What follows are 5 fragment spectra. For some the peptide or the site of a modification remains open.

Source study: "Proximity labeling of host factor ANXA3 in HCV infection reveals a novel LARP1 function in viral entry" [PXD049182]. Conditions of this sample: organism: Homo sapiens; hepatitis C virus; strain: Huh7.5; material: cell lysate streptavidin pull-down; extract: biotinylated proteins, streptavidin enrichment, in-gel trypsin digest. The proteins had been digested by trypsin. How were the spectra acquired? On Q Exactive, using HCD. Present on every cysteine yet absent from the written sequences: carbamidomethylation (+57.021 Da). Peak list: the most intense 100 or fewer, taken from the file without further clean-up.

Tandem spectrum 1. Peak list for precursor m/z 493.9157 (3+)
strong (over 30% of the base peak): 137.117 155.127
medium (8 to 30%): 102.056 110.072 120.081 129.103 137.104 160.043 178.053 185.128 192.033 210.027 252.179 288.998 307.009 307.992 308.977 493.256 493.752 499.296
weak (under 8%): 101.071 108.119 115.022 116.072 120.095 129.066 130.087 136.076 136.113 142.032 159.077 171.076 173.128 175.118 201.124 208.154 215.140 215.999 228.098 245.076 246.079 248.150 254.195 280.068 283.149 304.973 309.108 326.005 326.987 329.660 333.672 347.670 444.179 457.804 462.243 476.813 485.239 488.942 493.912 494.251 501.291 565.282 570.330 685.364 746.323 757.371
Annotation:
102.056 → Imm-E
137.117 → y1-H2O
155.127 → y1
254.195 → y2
283.149 → b4++
347.670 → b5++
493.912 → precursor+++
494.251 → precursor+++ isotope
499.296 → y5
501.291 → b4-CH4SO
565.282 → b4
570.330 → y6
685.364 → y7
Assignment: R(+10.01)K(+8.01)M(+15.99)DETDASSAVK(+8.01), 80%

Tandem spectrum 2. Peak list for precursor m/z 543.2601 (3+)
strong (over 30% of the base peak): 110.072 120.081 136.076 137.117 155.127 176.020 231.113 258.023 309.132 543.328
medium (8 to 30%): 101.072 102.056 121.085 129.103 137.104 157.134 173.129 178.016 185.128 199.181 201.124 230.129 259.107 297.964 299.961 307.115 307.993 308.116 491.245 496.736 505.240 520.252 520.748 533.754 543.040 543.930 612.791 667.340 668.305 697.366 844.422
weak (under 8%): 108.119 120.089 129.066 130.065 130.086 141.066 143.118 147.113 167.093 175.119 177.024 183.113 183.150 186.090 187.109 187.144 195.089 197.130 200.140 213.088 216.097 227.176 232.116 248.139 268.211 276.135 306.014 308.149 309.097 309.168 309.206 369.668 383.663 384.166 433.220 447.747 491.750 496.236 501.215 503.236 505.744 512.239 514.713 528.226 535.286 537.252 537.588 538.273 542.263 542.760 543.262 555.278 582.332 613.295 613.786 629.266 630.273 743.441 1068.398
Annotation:
101.072 → a1
102.056 → Imm-E
110.072 → Imm-H
120.081 → Imm-F
121.085 → Imm-F isotope
137.117 → y1-H2O
155.127 → y1
248.139 → a2
259.107 → b2-NH3
268.211 → y2
276.135 → b2
383.663 → b7-H2O++
384.166 → b7-H2O++ isotope
491.245 → y8++
491.750 → y8++ isotope
501.215 → b4-H2O
514.713 → b9-H2O++
537.252 → precursor-H2O+++
537.588 → precursor-H2O+++ isotope
543.262 → precursor+++
555.278 → y10++
582.332 → y5
612.791 → y11++
613.295 → y11++ isotope
629.266 → b6-H2O
630.273 → b6-H2O isotope
668.305 → y12-NH3++
697.366 → y6
844.422 → y7
Assignment: QFQDAGHFDAENIK(+8.01), 99%
Precursor error: +4.1 ppm

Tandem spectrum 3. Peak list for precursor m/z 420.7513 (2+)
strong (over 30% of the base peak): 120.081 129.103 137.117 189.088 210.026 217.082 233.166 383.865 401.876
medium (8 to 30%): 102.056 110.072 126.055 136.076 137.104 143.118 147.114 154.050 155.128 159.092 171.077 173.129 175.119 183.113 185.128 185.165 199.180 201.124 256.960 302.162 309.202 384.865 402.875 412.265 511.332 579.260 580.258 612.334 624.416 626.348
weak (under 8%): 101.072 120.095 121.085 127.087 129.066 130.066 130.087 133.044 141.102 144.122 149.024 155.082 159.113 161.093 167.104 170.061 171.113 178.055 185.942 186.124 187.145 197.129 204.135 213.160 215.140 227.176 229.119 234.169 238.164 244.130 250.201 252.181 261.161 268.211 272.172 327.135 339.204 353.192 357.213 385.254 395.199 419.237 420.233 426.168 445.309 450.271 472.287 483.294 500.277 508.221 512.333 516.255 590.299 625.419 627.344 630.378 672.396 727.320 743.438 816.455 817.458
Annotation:
102.056 → Imm-E
137.117 → y1-H2O
155.128 → y1
189.088 → a2
217.082 → b2
250.201 → y2-H2O
268.211 → y2
412.265 → y4
511.332 → y5
512.333 → y5 isotope
624.416 → y6
625.419 → y6 isotope
Assignment: SEIVGSIK(+8.01), 75%

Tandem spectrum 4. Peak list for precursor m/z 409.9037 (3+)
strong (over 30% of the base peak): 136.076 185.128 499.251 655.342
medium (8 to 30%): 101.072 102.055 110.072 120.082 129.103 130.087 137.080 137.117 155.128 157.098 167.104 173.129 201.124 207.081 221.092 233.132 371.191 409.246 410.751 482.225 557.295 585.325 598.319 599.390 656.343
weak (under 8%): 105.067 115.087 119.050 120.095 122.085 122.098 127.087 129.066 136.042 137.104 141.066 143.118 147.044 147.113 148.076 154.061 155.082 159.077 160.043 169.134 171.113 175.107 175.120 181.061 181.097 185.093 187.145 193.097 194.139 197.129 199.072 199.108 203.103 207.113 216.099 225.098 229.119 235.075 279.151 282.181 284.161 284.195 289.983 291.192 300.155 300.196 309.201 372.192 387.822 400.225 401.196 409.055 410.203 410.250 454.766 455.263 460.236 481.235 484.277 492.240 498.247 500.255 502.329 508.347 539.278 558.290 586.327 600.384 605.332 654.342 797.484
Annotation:
102.055 → Imm-E
137.117 → y1-H2O
155.128 → y1
175.107 → a2
185.093 → b2-H2O
203.103 → b2
284.161 → b3-H2O
291.192 → y3-H2O
300.196 → y6++
309.201 → y3
454.766 → y9-H2O++
455.263 → y9-H2O++ isotope
502.329 → y5
599.390 → y6
797.484 → y8
Assignment: TTVEPTPGK(+8.01)GPK(+8.01), 60%

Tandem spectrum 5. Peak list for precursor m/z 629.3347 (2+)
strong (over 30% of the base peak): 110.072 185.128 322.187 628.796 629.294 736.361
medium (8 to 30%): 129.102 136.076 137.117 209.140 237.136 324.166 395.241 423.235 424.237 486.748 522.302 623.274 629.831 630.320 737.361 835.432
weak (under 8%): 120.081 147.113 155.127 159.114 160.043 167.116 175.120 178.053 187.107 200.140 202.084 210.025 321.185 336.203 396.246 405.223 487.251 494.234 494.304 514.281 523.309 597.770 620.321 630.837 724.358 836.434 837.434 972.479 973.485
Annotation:
110.072 → Imm-H
159.114 → a2
167.116 → y1-H2O
185.128 → y1
187.107 → b2
209.140 → internal VH-CO
237.136 → internal VH
322.187 → y2
324.166 → internal SVH
336.203 → internal VHV
395.241 → a4
396.246 → a4 isotope
405.223 → b4-H2O
423.235 → b4
424.237 → b4 isotope
486.748 → y8++
487.251 → y8++ isotope
494.234 → y4
522.302 → b5
523.309 → b5 isotope
620.321 → precursor-H2O++
623.274 → y5
736.361 → y6
737.361 → y6 isotope
835.432 → y7
836.434 → y7 isotope
837.434 → y7 2nd isotope
972.479 → y8
973.485 → y8 isotope
Assignment: VSVHVIEGDHR(+10.01), 99%
Precursor error: +3.8 ppm